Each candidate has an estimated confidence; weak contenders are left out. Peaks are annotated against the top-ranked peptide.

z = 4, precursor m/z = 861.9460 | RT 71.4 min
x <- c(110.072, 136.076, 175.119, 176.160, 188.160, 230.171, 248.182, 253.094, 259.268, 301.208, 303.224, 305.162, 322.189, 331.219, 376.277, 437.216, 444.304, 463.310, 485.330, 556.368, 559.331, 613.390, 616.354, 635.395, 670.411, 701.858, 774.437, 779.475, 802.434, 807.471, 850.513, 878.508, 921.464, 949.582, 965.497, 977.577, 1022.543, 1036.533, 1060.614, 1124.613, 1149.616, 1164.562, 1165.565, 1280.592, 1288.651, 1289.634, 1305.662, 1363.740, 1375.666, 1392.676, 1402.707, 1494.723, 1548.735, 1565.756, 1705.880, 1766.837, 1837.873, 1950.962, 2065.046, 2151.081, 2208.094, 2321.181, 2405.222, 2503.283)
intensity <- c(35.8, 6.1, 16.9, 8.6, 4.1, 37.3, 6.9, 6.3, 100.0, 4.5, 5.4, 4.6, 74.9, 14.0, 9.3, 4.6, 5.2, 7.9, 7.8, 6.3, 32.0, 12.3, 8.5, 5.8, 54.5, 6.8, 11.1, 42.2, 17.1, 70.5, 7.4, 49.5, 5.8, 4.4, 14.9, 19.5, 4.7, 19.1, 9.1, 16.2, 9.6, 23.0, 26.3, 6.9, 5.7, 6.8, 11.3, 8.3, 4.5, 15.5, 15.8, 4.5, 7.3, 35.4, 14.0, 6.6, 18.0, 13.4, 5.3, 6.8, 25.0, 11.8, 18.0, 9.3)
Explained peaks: y_1 (175.119); y_2 (331.219); y_8 (1022.543); y_11 (1305.662); y_16 (1766.837); y_17 (1837.873); y_18 (1950.962); y_20 (2151.081); y_21 (2208.094); y_22 (2321.181); b_1 (301.208); b_3 (485.330); b_4 (556.368); b_5 (613.390); b_6 (670.411); b_7 (807.471); b_8 (878.508); b_9 (977.577); b_10 (1124.613); y_12-NH3 (1375.666); y_24-CH4SO (2503.283); b_10-CH4SO (1060.614); b_13-H2O (1363.740); a_7 (779.475); a_8 (850.513); a_9 (949.582); imm. H (110.072); imm. Y (136.076); tag ion (230.171)
Match: (+229.16)-ALAAGGHAVM(+15.99)LGSLLAGTSESPGETEIYQGRR (prob. 99%)
Precursor error: -3.5 ppm
Matched intensity: 49%
Bonds covered: 18 of 31
Observed mass: 3443.755 Da
Apparently also in the isolation window: (+229.16)-TLDGWYALHDFR, charge 2, m/z 861.95; its peaks: y_2 (322.189); y_3 (437.216); b_2 (444.304); b_3 (559.331); b_4 (616.354); b_5 (802.434); y_7 (921.464); b_6 (965.497); b_7 (1036.533); b_8 (1149.616); y_9 (1164.562); y_11 (1392.676)

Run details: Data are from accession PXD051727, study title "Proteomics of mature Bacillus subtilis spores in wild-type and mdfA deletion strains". Organism(s): Bacillus subtilis PY79. Experimental condition: strain: PY79; material: mature spores; extract: high pH reversed-phase peptide fraction; fraction: 5. The enzyme used for digestion was trypsin. MS used: Orbitrap Fusion.